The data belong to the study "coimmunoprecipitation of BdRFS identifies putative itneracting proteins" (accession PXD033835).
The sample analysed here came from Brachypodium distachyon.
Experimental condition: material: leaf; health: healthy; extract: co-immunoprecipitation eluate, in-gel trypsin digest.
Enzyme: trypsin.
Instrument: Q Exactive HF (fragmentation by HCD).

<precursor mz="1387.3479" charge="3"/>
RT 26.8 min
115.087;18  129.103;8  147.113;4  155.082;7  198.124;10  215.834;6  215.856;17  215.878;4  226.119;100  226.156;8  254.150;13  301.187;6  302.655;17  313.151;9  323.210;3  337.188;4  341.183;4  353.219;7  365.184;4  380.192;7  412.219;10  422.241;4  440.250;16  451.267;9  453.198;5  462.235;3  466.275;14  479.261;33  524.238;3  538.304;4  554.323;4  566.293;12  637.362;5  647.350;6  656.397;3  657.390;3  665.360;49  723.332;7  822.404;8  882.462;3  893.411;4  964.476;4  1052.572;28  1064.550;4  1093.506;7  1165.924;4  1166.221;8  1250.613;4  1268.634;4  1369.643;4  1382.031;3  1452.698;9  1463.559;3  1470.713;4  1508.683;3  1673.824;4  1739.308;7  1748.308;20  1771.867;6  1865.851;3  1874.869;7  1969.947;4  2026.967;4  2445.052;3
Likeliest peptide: VSPQPGVPPEEAGAAVAAESSTGTWTT(fo)VWTDGLTSLDRYK 0.15; or VSPQPGVPPEEAGAAVAAESSTGTWT(fo)TVWTDGLTSLDRYK 0.15
Measured neutral mass: 4159.022 Da
Annotated peaks (best match):
y1-H2O 129.103
y1 147.113
internal PGV 254.150
internal SPQ 313.151
internal PQPG 380.192
b4 412.219
internal PPEE 453.198
y3 466.275
internal PQPGV 479.261
b6 566.293
a7 637.362
b7-H2O 647.350
b7 665.360
y7 882.462
y9 1052.572
y11-H2O 1250.613
y11 1268.634
y33-H2O^2+ 1739.308
y33^2+ 1748.308
y36^2+ 1874.869
y16 1969.947